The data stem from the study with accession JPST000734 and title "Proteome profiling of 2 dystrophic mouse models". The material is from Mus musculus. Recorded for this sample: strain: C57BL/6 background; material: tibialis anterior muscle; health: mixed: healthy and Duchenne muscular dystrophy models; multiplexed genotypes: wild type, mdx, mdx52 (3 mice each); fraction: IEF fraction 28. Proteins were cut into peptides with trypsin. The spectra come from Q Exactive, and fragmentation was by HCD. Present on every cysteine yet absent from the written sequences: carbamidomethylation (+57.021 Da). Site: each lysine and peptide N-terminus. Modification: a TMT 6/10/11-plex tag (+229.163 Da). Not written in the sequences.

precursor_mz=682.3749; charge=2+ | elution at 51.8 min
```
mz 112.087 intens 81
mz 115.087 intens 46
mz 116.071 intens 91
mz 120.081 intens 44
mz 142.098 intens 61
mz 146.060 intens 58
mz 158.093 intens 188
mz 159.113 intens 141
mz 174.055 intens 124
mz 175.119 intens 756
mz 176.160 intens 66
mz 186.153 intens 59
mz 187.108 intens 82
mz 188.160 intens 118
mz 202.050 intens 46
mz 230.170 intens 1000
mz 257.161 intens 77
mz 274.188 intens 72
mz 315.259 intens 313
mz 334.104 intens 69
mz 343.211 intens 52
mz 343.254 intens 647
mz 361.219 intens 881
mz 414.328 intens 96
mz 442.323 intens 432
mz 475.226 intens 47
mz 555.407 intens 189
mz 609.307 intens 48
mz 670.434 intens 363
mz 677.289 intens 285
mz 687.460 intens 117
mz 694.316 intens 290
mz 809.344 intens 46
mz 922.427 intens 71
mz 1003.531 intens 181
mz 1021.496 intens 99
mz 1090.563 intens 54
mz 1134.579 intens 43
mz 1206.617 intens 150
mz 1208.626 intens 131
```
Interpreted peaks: y1 175.119, y2 274.188, y3 361.219, y5 694.316, y6 809.344, y7 922.427, y8 1021.496, b1 343.254, b2 442.323, b3 555.407, b4 670.434, b6 1003.531, b7 1090.563, y1-NH3 158.093, y2-NH3 257.161, y3-H2O 343.211, y5-NH3 677.289, a1 315.259, a2 414.328, SV-CO internal 159.113, SV internal 187.108, DW[+31.9898] internal 334.104, immonium R-NH3 112.087, cleaved tag 230.170
Shortlist:
- LVLDW[+31.9898]DSVR [0.90]
Modified residues: dioxidation on W5 | Chemical formula: C58[13C]4H99N14[15N]O19 | Calculated monoisotopic mass: 1362.7346 Da | Bonds covered: 7 of 8 | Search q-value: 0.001 | Order not shown by the fragments: W5-D6